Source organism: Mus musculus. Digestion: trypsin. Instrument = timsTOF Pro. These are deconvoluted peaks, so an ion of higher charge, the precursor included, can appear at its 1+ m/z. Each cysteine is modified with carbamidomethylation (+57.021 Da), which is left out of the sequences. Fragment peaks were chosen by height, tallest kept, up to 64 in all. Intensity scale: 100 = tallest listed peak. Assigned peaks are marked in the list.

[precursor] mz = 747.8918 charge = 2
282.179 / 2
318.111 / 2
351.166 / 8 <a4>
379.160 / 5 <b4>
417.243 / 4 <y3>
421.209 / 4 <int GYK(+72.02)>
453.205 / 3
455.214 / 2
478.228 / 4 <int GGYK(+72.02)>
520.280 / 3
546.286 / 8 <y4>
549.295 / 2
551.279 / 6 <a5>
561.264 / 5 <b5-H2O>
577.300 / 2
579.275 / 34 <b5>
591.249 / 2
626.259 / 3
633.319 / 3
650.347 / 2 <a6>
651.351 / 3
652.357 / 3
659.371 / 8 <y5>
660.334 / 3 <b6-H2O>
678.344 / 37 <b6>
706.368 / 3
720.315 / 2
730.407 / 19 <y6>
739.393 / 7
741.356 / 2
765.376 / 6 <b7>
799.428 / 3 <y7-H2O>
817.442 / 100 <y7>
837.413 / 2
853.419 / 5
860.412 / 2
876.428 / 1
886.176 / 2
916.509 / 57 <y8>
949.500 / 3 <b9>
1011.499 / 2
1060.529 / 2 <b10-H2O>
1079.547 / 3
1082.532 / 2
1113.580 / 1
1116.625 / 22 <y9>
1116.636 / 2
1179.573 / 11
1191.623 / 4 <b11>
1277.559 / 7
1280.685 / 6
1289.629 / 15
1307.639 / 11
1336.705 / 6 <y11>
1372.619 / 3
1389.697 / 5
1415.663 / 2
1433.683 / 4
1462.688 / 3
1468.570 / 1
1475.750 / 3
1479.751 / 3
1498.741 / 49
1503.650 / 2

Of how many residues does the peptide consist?
Length: 13 residues.

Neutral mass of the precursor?
Result 1493.769 Da; calc: (m/z − 1.00728) × 2.

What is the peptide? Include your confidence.
TGGYK(+72.02)VSALEIER
Match probability: 90%
Other candidates: none

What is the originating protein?
Malonate--CoA ligase ACSF3, mitochondrial (Acsf3, Q3URE1), residues 477 to 489.